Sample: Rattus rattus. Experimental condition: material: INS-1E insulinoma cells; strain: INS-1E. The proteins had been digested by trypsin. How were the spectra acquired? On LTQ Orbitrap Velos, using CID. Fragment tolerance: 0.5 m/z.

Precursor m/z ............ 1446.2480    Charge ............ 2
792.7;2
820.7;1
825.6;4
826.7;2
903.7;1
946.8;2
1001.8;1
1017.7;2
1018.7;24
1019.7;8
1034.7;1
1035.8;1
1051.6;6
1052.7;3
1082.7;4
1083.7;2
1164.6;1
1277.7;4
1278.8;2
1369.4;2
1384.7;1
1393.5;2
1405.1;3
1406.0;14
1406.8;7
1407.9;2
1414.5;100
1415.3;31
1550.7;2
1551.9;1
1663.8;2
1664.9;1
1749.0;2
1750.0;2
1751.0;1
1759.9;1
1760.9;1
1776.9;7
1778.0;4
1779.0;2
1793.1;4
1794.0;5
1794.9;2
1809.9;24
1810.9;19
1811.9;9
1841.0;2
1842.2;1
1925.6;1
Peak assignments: 825.6 is y6, 1051.6 is y8, 1277.7 is y10, 1809.9 is y14, 1082.7 is b6, 1841.0 is b12, 826.7 is y6 13C, 1052.7 is y8 13C, 1083.7 is b6 13C, 1278.8 is y10 13C, 1810.9 is y14 13C
Candidate: [iTRAQ8plex]-RVFIM[Oxidation]DNC[Carbamidomethyl]EELIPEYLNFIR (good, 90%)
Molecular formula: C123[13C]7H203N32[15N]O37S2; Calculated monoisotopic mass: 2890.4664 Da; Matched intensity: 22%; Backbone bonds with an ion: 4 of 19; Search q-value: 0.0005